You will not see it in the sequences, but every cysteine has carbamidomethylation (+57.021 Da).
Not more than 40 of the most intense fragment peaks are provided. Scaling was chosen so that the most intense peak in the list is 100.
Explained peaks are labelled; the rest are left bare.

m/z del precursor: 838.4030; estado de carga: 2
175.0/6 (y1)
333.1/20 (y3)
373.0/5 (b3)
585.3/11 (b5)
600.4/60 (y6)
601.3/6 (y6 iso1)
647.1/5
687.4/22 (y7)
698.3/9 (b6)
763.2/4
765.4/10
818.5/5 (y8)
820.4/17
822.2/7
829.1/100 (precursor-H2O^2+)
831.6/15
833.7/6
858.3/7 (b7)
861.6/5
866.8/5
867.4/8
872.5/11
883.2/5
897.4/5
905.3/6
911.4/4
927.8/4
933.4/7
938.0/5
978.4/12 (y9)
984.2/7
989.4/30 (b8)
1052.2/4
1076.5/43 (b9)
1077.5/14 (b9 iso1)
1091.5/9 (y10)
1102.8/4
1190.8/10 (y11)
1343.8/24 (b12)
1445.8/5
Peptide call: DWALVLCMSPGITGR
ID confidence: 99%
Modifications: only the fixed ones
Formula: C73H118N20O21S2
Intensity explained: 73%
Bonds covered: 9 of 14
Order taken from the database: D1-A3, P10-I12, T13-G14

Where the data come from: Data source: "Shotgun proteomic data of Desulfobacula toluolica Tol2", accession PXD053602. The material is from Desulfobacula toluolica Tol2. The protein sample was treated with trypsin for digestion. The experiment used Bruker Daltonics amaZon series as its mass spectrometer. Fragment m/z values are accurate only to about 0.5.